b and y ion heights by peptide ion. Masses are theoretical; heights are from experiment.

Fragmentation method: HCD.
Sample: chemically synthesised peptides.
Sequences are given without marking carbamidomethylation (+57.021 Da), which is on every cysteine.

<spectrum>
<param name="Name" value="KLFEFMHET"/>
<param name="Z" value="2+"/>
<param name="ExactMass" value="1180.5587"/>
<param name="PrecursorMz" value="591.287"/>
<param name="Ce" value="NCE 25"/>
<mz>120.066 242.186 249.108 386.167 389.255 467.236 517.208 531.758 664.276 665.366 793.319 796.406 933.465 940.387 1053.471 1062.508</mz>
<intensity>7 15 8 24 6 37 9 100 18 4 16 24 32 79 47 2</intensity>
<assignment>"y1" "b2" "y2" "y3" "b3" "b7++" "y4" "b8++" "y5" "b5" "y6" "b6" "b7" "y7" "y8" "b8"</assignment>
</spectrum>

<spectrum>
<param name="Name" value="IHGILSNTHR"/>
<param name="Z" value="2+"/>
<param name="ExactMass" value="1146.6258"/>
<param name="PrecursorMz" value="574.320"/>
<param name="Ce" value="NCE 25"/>
<mz>175.119 251.150 308.172 312.178 413.226 421.256 449.249 517.778 527.268 534.340 614.300 621.372 727.385 836.462 840.469 897.490 973.521 1034.549</mz>
<intensity>4 63 13 1 1 14 3 74 4 8 14 1 24 1 7 100 2 1</intensity>
<assignment>"y1" "b2" "b3" "y2" "y3" "b4" "y8++" "y9++" "y4" "b5" "y5" "b6" "y6" "b8" "y7" "y8" "b9" "y9"</assignment>
</spectrum>

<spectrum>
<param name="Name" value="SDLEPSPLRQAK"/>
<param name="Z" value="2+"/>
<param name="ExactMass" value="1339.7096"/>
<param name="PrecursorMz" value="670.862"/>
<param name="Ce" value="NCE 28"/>
<mz>147.113 203.066 218.150 316.150 346.208 356.727 400.243 445.193 448.769 502.310 513.291 542.246 562.291 569.833 597.809 615.394 627.346 629.278 712.446 799.478 839.415 896.531 995.516 1025.574 1123.574 1138.658 1194.611</mz>
<intensity>5 5 2 33 1 3 1 21 63 2 9 1 1 35 2 1 3 1 13 6 1 100 2 7 2 1 4</intensity>
<assignment>"y1" "b2" "y2" "b3" "y3" "y6++" "y7++" "b4" "y8++" "y4" "y9++" "b5" "b10++" "y10++" "b11++" "y5" "y11++" "b6" "y6" "y7" "b8" "y8" "b9" "y9" "b10" "y10" "b11"</assignment>
</spectrum>

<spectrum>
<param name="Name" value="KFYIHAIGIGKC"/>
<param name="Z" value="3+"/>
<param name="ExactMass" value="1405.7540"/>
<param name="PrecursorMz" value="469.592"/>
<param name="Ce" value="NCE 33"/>
<mz>179.048 239.128 267.639 276.171 307.143 324.181 345.192 359.699 364.165 380.711 428.229 437.253 439.234 465.763 477.249 484.771 534.270 550.816 552.318 566.303 614.864 639.837 647.354 689.377 718.392 760.414 855.451 873.498 930.520 968.535 1043.604 1100.625</mz>
<intensity>100 1 1 4 19 1 88 1 43 28 23 9 3 5 8 6 45 1 20 7 1 13 17 7 13 7 6 1 2 2 1 1</intensity>
<assignment>"y1" "y4++" "y5++" "b2" "y2" "y6++" "b5++" "y7++" "y3" "b6++" "y8++" "b7++" "b3" "b8++" "y4" "y9++" "y5" "b10++" "b4" "y10++" "b11++" "y11++" "y6" "b5" "y7" "b6" "y8" "b7" "b8" "y9" "b9" "b10"</assignment>
</spectrum>

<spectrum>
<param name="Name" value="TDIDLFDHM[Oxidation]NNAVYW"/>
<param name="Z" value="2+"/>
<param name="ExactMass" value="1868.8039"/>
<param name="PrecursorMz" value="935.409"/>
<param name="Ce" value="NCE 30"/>
<mz>205.097 217.082 330.166 368.160 445.193 558.277 666.780 702.298 957.431 1104.467 1218.510 1332.552 1403.590 1502.658</mz>
<intensity>60 13 5 100 17 5 20 50 5 4 6 8 21 26</intensity>
<assignment>"y1" "b2" "b3" "y2" "b4" "b5" "b11++" "b12++" "b8" "b9" "b10" "b11" "b12" "b13"</assignment>
</spectrum>

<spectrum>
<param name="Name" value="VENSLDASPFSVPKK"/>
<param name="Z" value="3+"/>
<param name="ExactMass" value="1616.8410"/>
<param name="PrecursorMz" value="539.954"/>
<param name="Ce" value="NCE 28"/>
<mz>147.113 229.118 275.208 279.684 343.161 353.218 372.261 401.745 430.193 445.261 471.329 480.779 538.293 543.277 558.361 594.835 638.351 658.304 695.372 705.429 729.341 759.894 802.482 816.373 889.514 913.426 960.551 1075.578 1147.527 1188.662 1275.694</mz>
<intensity>7 72 3 1 8 1 65 100 15 16 8 7 19 4 26 17 22 13 76 17 6 30 60 4 14 1 10 17 1 4 1</intensity>
<assignment>"y1" "b2" "y2" "y5++" "b3" "y6++" "y3" "y7++" "b4" "y8++" "y4" "y9++" "y10++" "b5" "y5" "y11++" "y12++" "b6" "y13++" "y6" "b7" "y14++" "y7" "b8" "y8" "b9" "y9" "y10" "b11" "y11" "y12"</assignment>
</spectrum>

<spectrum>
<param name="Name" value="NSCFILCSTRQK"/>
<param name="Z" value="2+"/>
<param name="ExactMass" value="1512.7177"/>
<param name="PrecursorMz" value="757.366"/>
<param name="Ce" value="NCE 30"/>
<mz>147.113 275.171 362.113 431.272 509.181 619.352 622.265 656.829 700.345 735.349 779.383 892.467 1005.551 1152.619 1312.650</mz>
<intensity>11 8 40 7 31 26 11 41 26 12 67 100 47 36 7</intensity>
<assignment>"y1" "y2" "b3" "y3" "b4" "y5" "b5" "y10++" "y11++" "b6" "y6" "y7" "y8" "y9" "y10"</assignment>
</spectrum>

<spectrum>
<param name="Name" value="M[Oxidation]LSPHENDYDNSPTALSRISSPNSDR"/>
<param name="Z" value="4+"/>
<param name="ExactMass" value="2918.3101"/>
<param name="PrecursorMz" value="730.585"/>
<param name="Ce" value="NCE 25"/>
<mz>175.119 261.127 291.639 294.640 338.156 348.159 356.160 377.178 413.182 445.212 468.579 470.695 491.221 500.930 516.265 529.941 552.227 559.781 567.955 582.270 588.274 606.298 609.740 616.323 651.842 660.652 666.762 675.306 682.306 702.365 710.278 750.892 758.804 762.338 794.408 809.328 825.356 825.709 851.429 858.060 875.422 887.071 908.943 924.766 940.383 990.474 1047.988 1103.446 1105.009 1169.531 1218.473 1332.516 1419.548</mz>
<intensity>3 12 1 1 1 4 1 1 1 1 1 6 1 44 1 5 2 3 1 1 2 1 13 6 9 1 10 1 1 13 21 100 1 1 16 1 1 4 12 3 1 6 10 1 4 1 1 2 1 1 4 2 4</intensity>
<assignment>"y1" "b2" "b5++" "y5++" "y6++" "b3" "b6++" "y3" "b7++" "b4" "y13+++" "b8++" "y4" "y14+++" "y9++" "y15+++" "b9++" "y10++" "y16+++" "b5" "y5" "y17+++" "b10++" "y11++" "y12++" "y18+++" "b11++" "y6" "b18+++" "y13++" "b12++" "y14++" "b13++" "y7" "y15++" "b14++" "b7" "y22+++" "y16++" "y23+++" "y8" "y24+++" "y17++" "y25+++" "b8" "y18++" "y19++" "b9" "y20++" "y21++" "b10" "b11" "b12"</assignment>
</spectrum>

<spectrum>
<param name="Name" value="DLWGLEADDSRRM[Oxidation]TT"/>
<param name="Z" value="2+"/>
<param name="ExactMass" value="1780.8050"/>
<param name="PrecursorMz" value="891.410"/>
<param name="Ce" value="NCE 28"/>
<mz>229.118 415.198 441.709 472.219 499.222 524.250 534.741 585.303 655.804 684.315 707.839 714.346 767.383 777.354 781.357 785.383 831.881 833.896 882.410 900.410 1015.437</mz>
<intensity>3 6 17 22 1 3 17 9 2 6 8 9 22 10 5 4 8 100 74 11 5</intensity>
<assignment>"b2" "b3" "y7++" "b4" "y8++" "y4" "y9++" "b5" "y11++" "y12++" "b12++" "b6" "y6" "y13++" "b13++" "b7" "b14++" "y14++" "y7" "b8" "b9"</assignment>
</spectrum>

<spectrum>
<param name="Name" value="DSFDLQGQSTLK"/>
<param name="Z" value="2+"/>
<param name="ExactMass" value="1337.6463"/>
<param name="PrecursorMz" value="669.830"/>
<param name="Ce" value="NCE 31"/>
<mz>147.113 203.066 260.197 350.135 361.245 437.753 448.277 465.162 568.801 576.335 578.246 633.357 706.304 761.415 874.499 989.526 1136.595</mz>
<intensity>12 28 8 14 8 3 20 42 4 9 10 100 3 64 48 60 11</intensity>
<assignment>"y1" "b2" "y2" "b3" "y3" "y8++" "y4" "b4" "y10++" "y5" "b5" "y6" "b6" "y7" "y8" "y9" "y10"</assignment>
</spectrum>

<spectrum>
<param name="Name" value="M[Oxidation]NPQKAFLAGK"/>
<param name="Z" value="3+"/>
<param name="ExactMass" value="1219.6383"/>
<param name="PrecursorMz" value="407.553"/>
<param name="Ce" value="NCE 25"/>
<mz>147.113 194.631 204.134 262.086 268.166 275.171 308.150 343.668 367.732 388.255 431.761 480.287 487.197 535.324 537.309 606.361 615.292 686.329 734.456 833.397 862.515</mz>
<intensity>50 3 20 29 3 34 7 2 6 35 6 100 5 15 7 27 2 3 15 4 2</intensity>
<assignment>"y1" "y4++" "y2" "b2" "y5++" "y3" "b5++" "b6++" "y7++" "y4" "y8++" "y9++" "b4" "y5" "y10++" "y6" "b5" "b6" "y7" "b7" "y8"</assignment>
</spectrum>

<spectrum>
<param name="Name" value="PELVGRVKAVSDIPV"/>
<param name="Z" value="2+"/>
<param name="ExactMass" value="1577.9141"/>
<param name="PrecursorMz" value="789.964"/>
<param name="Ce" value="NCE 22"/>
<mz>215.139 227.103 328.223 340.187 439.255 530.282 568.843 626.356 676.917 682.898 700.388 731.425 751.446 879.541 950.578 1049.647 1140.674 1251.706 1364.790</mz>
<intensity>38 2 4 2 1 2 1 9 3 100 1 5 2 2 1 6 1 5 21</intensity>
<assignment>"y2" "b2" "y3" "b3" "b4" "y5" "b11++" "b12++" "y13++" "b13++" "y7" "b14++" "b7" "b8" "b9" "b10" "y11" "b12" "b13"</assignment>
</spectrum>

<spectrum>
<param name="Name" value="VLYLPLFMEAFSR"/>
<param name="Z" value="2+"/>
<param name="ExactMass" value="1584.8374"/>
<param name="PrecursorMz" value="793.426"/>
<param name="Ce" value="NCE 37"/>
<mz>175.119 213.160 376.223 409.219 480.257 609.299 740.340 887.408 1000.492 1097.545 1210.629 1373.692</mz>
<intensity>8 63 20 2 13 7 9 22 10 100 12 10</intensity>
<assignment>"y1" "b2" "b3" "y3" "y4" "y5" "y6" "y7" "y8" "y9" "y10" "y11"</assignment>
</spectrum>